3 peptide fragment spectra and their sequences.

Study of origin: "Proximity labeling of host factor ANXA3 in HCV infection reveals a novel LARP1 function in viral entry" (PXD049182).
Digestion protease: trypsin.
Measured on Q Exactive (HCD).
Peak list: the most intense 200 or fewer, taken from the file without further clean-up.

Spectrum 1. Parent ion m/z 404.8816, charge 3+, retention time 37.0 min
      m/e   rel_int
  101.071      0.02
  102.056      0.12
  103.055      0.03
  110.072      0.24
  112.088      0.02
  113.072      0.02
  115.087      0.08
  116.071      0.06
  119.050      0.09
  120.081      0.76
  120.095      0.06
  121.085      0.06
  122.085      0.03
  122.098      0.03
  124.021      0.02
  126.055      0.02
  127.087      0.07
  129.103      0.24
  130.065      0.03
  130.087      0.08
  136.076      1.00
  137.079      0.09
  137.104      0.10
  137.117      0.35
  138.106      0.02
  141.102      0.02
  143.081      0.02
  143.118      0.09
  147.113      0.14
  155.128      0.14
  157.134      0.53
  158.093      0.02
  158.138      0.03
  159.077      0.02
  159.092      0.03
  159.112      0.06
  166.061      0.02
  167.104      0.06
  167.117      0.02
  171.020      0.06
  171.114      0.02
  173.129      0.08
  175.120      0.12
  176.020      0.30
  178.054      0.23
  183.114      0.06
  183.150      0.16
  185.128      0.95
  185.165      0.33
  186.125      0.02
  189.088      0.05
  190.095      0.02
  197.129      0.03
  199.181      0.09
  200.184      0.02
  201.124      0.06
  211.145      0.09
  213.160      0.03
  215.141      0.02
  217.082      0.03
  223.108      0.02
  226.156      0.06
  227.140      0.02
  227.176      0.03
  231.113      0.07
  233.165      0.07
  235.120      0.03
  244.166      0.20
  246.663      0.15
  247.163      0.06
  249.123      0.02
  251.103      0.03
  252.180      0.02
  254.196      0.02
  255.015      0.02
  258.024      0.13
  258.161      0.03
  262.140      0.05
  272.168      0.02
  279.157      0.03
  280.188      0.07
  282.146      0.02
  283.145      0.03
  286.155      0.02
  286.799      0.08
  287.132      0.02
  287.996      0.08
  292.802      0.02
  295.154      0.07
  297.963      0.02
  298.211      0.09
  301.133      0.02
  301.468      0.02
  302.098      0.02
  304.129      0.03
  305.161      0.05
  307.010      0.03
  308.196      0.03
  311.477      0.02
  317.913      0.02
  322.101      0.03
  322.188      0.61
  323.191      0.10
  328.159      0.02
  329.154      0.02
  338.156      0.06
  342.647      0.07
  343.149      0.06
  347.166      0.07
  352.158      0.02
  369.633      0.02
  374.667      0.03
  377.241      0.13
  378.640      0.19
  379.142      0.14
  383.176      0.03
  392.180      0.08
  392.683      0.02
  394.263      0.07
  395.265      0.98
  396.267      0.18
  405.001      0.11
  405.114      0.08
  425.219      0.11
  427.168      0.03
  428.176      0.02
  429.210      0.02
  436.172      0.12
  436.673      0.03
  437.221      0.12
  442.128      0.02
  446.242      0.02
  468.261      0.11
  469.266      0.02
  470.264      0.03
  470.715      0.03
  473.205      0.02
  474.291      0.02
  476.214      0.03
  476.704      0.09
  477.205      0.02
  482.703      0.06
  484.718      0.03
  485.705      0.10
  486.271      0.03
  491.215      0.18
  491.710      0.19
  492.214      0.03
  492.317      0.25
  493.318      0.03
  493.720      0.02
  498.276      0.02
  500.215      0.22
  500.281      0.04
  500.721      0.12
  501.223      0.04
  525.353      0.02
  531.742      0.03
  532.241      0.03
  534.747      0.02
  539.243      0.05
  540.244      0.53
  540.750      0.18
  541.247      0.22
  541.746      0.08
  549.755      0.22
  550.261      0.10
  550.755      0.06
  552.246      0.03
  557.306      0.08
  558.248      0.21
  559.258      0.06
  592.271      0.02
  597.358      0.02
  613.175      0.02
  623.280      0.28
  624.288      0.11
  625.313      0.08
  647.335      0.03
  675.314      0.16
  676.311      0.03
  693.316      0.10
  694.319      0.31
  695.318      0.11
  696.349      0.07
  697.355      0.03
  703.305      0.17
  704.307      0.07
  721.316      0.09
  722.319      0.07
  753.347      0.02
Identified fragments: a1 at 102.056 | F immonium at 120.081 | F immonium iso1 at 121.085 | Y immonium at 136.076 | Y immonium iso1 at 137.079 | y1-H2O at 167.117 | y1 at 185.128 | y4 2+ at 246.663 | y4 2+ iso1 at 247.163 | a2 at 249.123 | y2 at 298.211 | internal PPL at 308.196 | b5-H2O 2+ at 352.158 | y3 at 395.265 | y3 iso1 at 396.267 | b3-H2O at 425.219 | internal FR[Label:13C(6)15N(4)]D at 429.210 | internal DYPP at 473.205 | y4 at 492.317 | y4 iso1 at 493.318 | b4-H2O at 540.244 | b4-H2O iso1 at 541.247 | b4 at 558.248 | internal FR[Label:13C(6)15N(4)]DY at 592.271 | b5-H2O at 703.305 | b5-H2O iso1 at 704.307 | b5 at 721.316 | b5 iso1 at 722.319
First choice: EFR[Label:13C(6)15N(4)]DYPPLR[Label:13C(6)15N(4)] [very high]
Share of listed intensity explained: 34%
Backbone bonds with an ion: 5 of 8
Residues whose order the peaks leave open: E1-D4

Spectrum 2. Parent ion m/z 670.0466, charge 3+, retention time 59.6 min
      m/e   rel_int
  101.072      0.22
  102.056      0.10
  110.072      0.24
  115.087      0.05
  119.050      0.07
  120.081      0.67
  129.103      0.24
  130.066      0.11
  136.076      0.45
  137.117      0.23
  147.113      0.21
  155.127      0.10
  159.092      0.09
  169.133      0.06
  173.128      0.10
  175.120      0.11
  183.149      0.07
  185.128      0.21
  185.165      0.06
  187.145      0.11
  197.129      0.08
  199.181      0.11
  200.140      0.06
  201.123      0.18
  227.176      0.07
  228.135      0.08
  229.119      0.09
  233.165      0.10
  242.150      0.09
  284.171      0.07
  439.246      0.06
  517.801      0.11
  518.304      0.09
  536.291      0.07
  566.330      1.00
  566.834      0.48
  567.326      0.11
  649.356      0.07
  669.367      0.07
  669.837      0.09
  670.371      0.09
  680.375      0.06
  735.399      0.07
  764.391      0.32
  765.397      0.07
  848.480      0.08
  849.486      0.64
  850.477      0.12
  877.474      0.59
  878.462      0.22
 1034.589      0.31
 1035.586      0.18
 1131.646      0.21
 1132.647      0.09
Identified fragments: Q immonium at 101.072 | E immonium at 102.056 | y1-H2O at 137.117 | y1 at 155.127 | a2 at 201.123 | b2 at 229.119 | y2 at 284.171 | b9 2+ at 439.246 | y9 2+ at 517.801 | y9 2+ iso1 at 518.304 | b11 2+ at 536.291 | y10 2+ at 566.330 | y10 2+ iso1 at 566.834 | b8 at 764.391 | b8 iso1 at 765.397 | a9 at 849.486 | b9 at 877.474 | y9 at 1034.589 | y9 iso1 at 1035.586 | y10 at 1131.646 | y10 iso1 at 1132.647
First choice: VEGR[Label:13C(6)15N(4)]PGASLPPLDLQALEK[Label:13C(6)15N(2)] [high]
Share of listed intensity explained: 54%
Backbone bonds with an ion: 7 of 18
Residues whose order the peaks leave open: V1-E2, G3-S8, L12-L17

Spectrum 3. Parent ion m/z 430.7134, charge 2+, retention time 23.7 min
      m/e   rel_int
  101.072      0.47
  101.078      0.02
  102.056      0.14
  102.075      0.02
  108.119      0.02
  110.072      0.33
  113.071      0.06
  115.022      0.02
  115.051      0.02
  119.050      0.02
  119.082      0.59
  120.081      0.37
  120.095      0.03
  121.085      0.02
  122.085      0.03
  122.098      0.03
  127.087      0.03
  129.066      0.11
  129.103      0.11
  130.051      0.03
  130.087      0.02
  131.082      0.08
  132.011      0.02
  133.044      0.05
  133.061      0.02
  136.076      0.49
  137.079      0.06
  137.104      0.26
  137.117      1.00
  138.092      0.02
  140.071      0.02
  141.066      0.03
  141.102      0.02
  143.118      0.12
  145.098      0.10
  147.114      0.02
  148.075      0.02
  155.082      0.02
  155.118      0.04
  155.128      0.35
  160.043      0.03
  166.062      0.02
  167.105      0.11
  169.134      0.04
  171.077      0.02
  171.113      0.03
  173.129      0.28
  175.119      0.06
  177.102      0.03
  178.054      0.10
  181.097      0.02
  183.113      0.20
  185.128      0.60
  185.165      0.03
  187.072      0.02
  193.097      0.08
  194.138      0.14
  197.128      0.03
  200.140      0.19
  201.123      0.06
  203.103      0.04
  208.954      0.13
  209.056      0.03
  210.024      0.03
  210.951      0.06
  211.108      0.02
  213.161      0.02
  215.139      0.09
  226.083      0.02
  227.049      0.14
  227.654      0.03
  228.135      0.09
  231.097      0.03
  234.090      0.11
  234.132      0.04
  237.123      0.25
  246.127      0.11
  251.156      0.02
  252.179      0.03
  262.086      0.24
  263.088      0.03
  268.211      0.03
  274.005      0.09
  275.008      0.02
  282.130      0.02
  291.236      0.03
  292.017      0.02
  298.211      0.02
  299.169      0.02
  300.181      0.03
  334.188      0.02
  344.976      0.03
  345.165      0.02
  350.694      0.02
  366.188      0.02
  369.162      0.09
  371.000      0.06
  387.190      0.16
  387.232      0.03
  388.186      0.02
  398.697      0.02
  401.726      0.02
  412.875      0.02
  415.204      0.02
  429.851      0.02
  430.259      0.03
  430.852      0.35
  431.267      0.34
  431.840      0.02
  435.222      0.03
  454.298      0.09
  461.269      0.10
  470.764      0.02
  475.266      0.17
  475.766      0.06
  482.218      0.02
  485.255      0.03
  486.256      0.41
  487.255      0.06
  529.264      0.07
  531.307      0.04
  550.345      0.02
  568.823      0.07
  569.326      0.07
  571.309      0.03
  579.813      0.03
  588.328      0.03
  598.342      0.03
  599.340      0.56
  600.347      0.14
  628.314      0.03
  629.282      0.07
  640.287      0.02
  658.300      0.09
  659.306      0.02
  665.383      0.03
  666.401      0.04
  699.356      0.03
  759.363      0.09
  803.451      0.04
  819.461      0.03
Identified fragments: C(cam) immonium at 133.044 | y1 at 185.128 | a2 at 234.090 | b2 at 262.086 | b2 iso1 at 263.088 | y3 at 387.190 | y4 at 486.256 | y4 iso1 at 487.255 | y5 at 599.340 | y5 iso1 at 600.347
First choice: TC[Carbamidomethyl]IVSDR[Label:13C(6)15N(4)] [very high]
Share of listed intensity explained: 18%
Backbone bonds with an ion: 4 of 6
Residues whose order the peaks leave open: T1-C2, S5-D6